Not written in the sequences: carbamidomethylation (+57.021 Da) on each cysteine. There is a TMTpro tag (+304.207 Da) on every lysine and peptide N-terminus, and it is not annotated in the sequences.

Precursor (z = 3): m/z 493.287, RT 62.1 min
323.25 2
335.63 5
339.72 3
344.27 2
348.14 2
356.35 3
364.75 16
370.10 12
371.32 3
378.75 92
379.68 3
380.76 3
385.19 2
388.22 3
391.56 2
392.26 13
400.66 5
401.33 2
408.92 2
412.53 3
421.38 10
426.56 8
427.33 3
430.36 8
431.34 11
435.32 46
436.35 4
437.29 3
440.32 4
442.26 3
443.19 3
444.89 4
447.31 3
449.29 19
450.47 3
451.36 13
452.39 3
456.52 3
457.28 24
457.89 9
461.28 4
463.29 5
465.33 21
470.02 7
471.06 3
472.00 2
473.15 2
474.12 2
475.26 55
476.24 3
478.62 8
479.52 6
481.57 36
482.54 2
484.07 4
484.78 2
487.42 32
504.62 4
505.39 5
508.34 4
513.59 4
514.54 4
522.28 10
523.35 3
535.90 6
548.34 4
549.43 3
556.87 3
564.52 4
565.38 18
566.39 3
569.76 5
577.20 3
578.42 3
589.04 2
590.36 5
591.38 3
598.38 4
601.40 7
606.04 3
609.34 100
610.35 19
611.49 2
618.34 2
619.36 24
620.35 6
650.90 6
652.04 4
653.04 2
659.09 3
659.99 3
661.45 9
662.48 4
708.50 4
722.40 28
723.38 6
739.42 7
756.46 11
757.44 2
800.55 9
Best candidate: LSNHISSLFR - secure, 99%
Mods: only the fixed ones | Molecular formula: C60[13C]7H109N17[15N]2O18 | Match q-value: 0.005 | From protein: Glucose-6-phosphate 1-dehydrogenase (G6PD, P11413) | Location: 183-192
Peaks accounted for: 378.75 -> b4^2, 421.38 -> y7-H2O^2, 430.36 -> y7^2, 435.32 -> y3 or b5^2, 522.28 -> y4, 523.35 -> y4+i, 609.34 -> y5, 610.35 -> y5+i, 619.36 -> b3, 620.35 -> b3+i, 722.40 -> y6, 723.38 -> y6+i, 756.46 -> b4, 757.44 -> b4+i

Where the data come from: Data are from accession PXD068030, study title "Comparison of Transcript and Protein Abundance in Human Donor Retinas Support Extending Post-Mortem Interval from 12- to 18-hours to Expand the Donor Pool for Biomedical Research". Organism: Homo sapiens. Cleavage enzyme: trypsin. Instrument = Orbitrap Eclipse; fragmentation = CID. Fragments were measured at unit resolution, so match them within 0.5 m/z.